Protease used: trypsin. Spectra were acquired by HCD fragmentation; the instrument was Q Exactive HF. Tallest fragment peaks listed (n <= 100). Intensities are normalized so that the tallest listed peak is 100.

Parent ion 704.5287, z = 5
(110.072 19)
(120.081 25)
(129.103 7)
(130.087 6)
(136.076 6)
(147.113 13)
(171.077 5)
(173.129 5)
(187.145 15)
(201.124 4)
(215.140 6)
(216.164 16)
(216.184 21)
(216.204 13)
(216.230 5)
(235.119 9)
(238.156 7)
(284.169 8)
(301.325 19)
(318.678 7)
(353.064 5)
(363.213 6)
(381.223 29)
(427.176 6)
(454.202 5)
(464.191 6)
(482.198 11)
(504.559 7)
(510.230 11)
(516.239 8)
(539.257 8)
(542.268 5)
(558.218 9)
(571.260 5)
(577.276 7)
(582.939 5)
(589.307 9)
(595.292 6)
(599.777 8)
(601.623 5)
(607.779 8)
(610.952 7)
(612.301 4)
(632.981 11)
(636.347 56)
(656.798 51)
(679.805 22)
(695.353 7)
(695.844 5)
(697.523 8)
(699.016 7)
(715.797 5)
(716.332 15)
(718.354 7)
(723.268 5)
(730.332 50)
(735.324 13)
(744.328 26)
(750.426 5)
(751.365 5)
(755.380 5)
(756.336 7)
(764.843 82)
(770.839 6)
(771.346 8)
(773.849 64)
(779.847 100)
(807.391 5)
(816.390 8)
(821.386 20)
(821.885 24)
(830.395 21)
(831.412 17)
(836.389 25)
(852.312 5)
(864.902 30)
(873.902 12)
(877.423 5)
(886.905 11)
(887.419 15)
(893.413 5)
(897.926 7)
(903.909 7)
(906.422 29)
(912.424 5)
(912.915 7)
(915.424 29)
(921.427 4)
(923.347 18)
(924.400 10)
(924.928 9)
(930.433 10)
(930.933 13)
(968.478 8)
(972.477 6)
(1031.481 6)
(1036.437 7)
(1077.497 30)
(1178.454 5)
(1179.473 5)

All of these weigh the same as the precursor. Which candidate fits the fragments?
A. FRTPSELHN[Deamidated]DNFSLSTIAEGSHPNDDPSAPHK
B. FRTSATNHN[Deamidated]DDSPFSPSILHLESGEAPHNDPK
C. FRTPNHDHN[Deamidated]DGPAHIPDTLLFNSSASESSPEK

Candidate A. Ion matches (b and y): 27 for A, 2 for B and 2 for C.

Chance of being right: 90%
Peak assignments: y1 +K (147.113); y2 +H (284.169); y3 +P (381.223); y6 +PSA (636.347); y6++ (318.678); y7 +D (751.365); y10 +PND (1077.497); y10++ (539.257); y11++ +H (607.779); y13++ +GS (679.805); y14++ +E (744.328); y15++ +A (779.847); y16++ +I (836.389); y17++ +T (886.905); y18++ +S (930.433); b5 (589.307); b6 +E (718.354); b8 +LH (968.478); b9++ +N[Deamidated] (542.268); b10++ +D (599.777); b11++ +N (656.798); b12++ +F (730.332); b13++ +S (773.849); b13+++ (516.239); b14++ +L (830.395); b15++ +S (873.902); b15+++ (582.939); y1-H2O (129.103); y1-NH3 (130.087); y3-H2O (363.213); y14-H2O++ (735.324); y15-H2O++ (770.839); y15-NH3++ (771.346); y18-H2O++ (921.427); b13-H2O++ (764.843); b14-H2O++ (821.386); b14-NH3++ (821.885); b15-H2O++ (864.902); b16-H2O++ (915.424); internal SL-CO (173.129); internal TI-CO (187.145); internal SL (201.124); internal TI (215.140); internal HP (235.119); internal HPND (464.191); Imm-H (110.072); Imm-F (120.081); y18++ 13C (930.933)